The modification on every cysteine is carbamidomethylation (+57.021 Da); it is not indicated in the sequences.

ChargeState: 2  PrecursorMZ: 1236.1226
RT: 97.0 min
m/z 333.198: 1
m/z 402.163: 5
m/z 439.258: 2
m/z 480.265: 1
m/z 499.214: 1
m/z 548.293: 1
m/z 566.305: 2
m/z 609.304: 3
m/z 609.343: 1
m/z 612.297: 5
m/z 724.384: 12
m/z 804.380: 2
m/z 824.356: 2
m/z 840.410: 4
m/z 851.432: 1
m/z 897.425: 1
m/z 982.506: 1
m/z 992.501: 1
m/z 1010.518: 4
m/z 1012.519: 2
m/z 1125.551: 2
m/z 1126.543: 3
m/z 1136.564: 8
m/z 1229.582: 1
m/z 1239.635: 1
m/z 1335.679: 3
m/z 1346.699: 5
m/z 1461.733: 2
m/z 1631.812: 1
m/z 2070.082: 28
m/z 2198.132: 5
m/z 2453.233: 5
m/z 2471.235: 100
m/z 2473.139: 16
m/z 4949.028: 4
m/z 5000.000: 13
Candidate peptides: {"DSAQPLLDGLDPLPSTEIEFWK": "99%"}
PTMs: none; Calculated mass: 2470.2268 Da; Error: +1.6 ppm; Intensity explained: 74%; Bonds covered: 13 of 21; Measured neutral mass: 2470.231 Da
Peaks accounted for:
m/z 333.198: 1 y2
m/z 402.163: 5 b4
m/z 439.258: 2 int. PLLD
m/z 480.265: 1 y3
m/z 499.214: 1 b5
m/z 548.293: 1 unassigned
m/z 566.305: 2 unassigned
m/z 609.304: 3 y4
m/z 609.343: 1 unassigned
m/z 612.297: 5 b6
m/z 724.384: 12 unassigned
m/z 804.380: 2 unassigned
m/z 824.356: 2 unassigned
m/z 840.410: 4 b8
m/z 851.432: 1 y6
m/z 897.425: 1 b9
m/z 982.506: 1 unassigned
m/z 992.501: 1 b10-H2O
m/z 1010.518: 4 b10
m/z 1012.519: 2 unassigned
m/z 1125.551: 2 b11
m/z 1126.543: 3 unassigned
m/z 1136.564: 8 y9
m/z 1229.582: 1 unassigned
m/z 1239.635: 1 unassigned
m/z 1335.679: 3 b13
m/z 1346.699: 5 y11
m/z 1461.733: 2 y12
m/z 1631.812: 1 y14
m/z 2070.082: 28 y18
m/z 2198.132: 5 y19
m/z 2453.233: 5 unassigned
m/z 2471.235: 100 prec
m/z 2473.139: 16 unassigned
m/z 4949.028: 4 unassigned
m/z 5000.000: 13 unassigned

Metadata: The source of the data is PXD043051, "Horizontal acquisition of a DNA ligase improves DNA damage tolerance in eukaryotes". The analysed material came from Adineta vaga. Sample conditions: material: whole animal soluble protein extract. For digestion, trypsin was used. Spectra from timsTOF Pro.